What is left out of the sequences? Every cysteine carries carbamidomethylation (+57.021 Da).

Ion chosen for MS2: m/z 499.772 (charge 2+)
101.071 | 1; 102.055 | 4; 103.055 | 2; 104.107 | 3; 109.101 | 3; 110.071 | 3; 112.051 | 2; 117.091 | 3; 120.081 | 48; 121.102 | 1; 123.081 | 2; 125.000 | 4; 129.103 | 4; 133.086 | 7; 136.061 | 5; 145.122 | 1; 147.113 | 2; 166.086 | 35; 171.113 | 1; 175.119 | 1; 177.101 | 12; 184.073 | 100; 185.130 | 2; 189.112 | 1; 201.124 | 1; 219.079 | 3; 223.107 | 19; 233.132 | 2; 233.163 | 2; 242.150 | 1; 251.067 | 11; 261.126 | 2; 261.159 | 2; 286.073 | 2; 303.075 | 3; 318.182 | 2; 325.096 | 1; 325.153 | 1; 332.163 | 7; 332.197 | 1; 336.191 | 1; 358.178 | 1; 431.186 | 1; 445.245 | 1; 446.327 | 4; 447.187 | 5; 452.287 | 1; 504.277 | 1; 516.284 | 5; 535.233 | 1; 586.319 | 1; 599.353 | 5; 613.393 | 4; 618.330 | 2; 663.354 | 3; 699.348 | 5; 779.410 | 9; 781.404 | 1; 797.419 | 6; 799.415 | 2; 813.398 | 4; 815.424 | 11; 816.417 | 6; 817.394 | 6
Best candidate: LAM(+15.99)LAFLGF, probability 75% or LAM(+15.99)LAFIGF, probability 25%
These differ only by I and L, which have the same mass.
Fragment matches under the best match: 120.081 [imm(F)], 166.086 [y1+], 185.130 [b2+], 223.107 [y2+], 318.182 [y3-H2O+], 332.163 [b3+], 332.197 [internal LAF], 336.191 [y3+], 445.245 [b4+], 452.287 [b5-CH4SO+], 516.284 [b5+], 599.353 [b6-CH4SO+], 663.354 [b6+]

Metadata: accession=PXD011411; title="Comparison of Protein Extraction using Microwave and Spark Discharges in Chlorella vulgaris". The sample originates from Chlorella vulgaris. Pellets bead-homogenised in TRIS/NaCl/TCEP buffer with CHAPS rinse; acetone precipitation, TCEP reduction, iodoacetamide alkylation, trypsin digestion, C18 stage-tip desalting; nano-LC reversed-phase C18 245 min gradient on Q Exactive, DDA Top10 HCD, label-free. Sample conditions: material: whole cells; treatment: spark discharge; extract: pellet; time: directly processed. The peptides result from digestion with trypsin. Instrument: Q Exactive, HCD.